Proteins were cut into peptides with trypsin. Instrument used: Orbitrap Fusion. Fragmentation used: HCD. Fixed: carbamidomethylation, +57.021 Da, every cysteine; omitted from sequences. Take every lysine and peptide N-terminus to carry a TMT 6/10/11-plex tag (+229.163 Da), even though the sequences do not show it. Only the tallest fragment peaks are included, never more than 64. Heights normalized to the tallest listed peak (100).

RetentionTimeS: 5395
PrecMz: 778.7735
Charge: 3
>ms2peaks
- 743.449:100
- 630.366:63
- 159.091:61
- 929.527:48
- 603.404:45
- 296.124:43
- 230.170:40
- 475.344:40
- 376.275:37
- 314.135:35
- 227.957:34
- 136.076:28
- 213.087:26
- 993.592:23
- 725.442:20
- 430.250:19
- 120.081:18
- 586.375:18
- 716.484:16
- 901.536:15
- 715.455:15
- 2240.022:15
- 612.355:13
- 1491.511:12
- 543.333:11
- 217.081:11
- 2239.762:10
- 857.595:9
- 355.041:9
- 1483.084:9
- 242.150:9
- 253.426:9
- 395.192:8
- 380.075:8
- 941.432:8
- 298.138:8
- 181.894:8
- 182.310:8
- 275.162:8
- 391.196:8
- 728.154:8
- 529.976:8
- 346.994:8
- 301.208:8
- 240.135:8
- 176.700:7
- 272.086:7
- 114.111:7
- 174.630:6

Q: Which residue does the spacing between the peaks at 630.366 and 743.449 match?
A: Here the gap is 113.083, a match for leucine or isoleucine (L/I) with its residue mass of 113.084.

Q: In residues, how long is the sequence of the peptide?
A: A total of 16 residues.

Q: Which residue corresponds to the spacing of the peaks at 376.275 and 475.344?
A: The interval measures 99.069 and matches valine (V), residue mass 99.068.

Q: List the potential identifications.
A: AELSLWPDTVYNIQVK (99%)

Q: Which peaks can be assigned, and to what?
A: 376.28 [y1], 475.34 [y2], 603.40 [y3], 716.48 [y4], 993.59 [y6], 301.21 [b1], 430.25 [b2], 543.33 [b3], 630.37 [b4], 743.45 [b5], 929.53 [b6], 586.38 [y3-NH3], 612.36 [b4-H2O], 725.44 [b5-H2O], 715.46 [a5], 901.54 [a6], 213.09 [int PD], 217.08 [int DT], 242.15 [int IQ], 296.12 [int PDT-H2O], 314.14 [int PDT], 391.20 [int YNI], 136.08 [immonium Y], 159.09 [immonium W], 230.17 [cleaved tag]

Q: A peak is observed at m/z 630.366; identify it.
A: m/z 630.366 is b4: the first 4 residues (AELS), charge 1+.

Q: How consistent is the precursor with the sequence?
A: -2.1 ppm, based on a calculated m/z of 778.7752.

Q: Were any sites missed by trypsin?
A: Missed sites: 0.